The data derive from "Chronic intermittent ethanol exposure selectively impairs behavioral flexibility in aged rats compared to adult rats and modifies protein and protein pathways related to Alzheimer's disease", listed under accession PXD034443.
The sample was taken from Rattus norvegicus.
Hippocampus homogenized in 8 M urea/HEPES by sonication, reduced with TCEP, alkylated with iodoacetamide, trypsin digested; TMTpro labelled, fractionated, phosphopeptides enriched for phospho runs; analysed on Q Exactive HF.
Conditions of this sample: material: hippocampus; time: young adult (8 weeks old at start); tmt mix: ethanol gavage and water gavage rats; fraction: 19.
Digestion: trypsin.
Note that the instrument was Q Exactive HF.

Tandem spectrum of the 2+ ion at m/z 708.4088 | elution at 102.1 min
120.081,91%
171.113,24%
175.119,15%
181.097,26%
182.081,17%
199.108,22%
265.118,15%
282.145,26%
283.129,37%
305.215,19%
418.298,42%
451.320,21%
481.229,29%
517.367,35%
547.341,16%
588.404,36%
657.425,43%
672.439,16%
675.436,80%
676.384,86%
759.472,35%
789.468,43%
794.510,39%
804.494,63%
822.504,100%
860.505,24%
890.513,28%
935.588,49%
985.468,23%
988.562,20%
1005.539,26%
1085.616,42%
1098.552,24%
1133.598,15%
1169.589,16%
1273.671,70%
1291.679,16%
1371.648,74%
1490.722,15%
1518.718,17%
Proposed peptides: {"[TMTpro]-LVASFIPTTY": 0.99}
Elemental formula: C62[13C]7H107N11[15N]2O18 | Theoretical neutral mass: 1414.8033 Da | Intensity explained: 53% | Bond coverage: 8 of 9 | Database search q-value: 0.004 | Protein: Sphingomyelin phosphodiesterase 3 (Smpd3, O35049) | Precursor neutral mass: 1414.803 Da | Cleavage: one end was not made by the enzyme | Order taken from the database: P7-T8
Assigned peaks: 822.504 [b5]; 120.081 [imm. F]; 675.436 [b4]; 804.494 [b5-H2O]; 935.588 [b6]; 657.425 [b4-H2O]; 418.298 [b1]; 794.510 [a5]; 283.129 [y2]; 588.404 [b3]; 517.367 [b2]; 481.229 [y4]; 181.097 [internal PT-H2O]; 171.113 [internal VA]; 199.108 [internal PT]; 305.215 [intact tag]; 182.081 [y1]; 265.118 [y2-H2O]